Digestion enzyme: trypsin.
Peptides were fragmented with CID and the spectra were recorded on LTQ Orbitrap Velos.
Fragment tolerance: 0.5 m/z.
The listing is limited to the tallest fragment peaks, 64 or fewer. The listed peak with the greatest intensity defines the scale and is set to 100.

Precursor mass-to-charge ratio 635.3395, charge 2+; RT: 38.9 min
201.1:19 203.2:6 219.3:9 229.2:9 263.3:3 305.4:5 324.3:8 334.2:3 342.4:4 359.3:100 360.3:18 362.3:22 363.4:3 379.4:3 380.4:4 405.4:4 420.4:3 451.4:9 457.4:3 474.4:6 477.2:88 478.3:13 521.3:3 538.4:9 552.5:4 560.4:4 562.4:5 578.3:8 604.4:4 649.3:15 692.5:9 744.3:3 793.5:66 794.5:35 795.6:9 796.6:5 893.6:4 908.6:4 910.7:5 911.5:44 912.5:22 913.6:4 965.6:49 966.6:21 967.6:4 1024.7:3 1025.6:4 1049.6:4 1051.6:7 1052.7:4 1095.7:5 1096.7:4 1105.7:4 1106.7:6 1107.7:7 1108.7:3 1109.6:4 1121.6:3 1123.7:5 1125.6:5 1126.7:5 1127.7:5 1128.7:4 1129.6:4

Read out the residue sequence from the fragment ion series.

The precursor m/z of 635.3395 at charge 2+ translates to a neutral mass of 1268.664 Da.

With water plus a proton (19.018) as the starting point, the y ladder from the C-terminus reads:
y? 359.3: +340.3 = a gap, not read here
y? 474.4: +115.1 = D
y? 692.5: +218.1 = possibly A + F, or A + M(+15.99), or M + S (order not shown)
y? 793.5: +101.0 = T
y? 908.6: +115.1 = D
The gap from the last y ion to the whole peptide (MH+) is 361.1, which corresponds to G with the terminal +304.21

Series: b; read from: N-terminus; start: a proton (1.007):
b1 362.3: +361.3 = G with the terminal +304.21
b2 477.2: +114.9 = D
b3 578.3: +101.1 = T
b4 649.3: +71.0 = A
b6 911.5: +262.2 = possibly D + F, or D + M(+15.99), or M + M, or V + Y (order not shown)
b7 1024.7: +113.2 = L/I
b8 1095.7: +71.0 = A
Remaining mass between the last b ion and MH+ - H2O: 156.0 = R

The complement of y 474.4 lies 147.0 from b 649.3: F

The matching peptide is (+304.21)-GDTAFDLAR; 1268.667 Da is its calculated mass. Caveat: nothing in these steps tells L from I.

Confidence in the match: high, 99%
Fragment ions: 229.2 y2-NH3, 334.2 a1, 359.3 y3, 360.3 y3 13C, 362.3 b1, 363.4 b1 13C, 474.4 y4, 477.2 b2, 478.3 b2 13C, 560.4 b3-H2O, 578.3 b3, 604.4 y5-NH3, 649.3 b4, 692.5 y6, 793.5 y7, 794.5 y7 13C, 908.6 y8, 911.5 b6, 912.5 b6 13C, 1024.7 b7, 1095.7 b8, 1096.7 b8 13C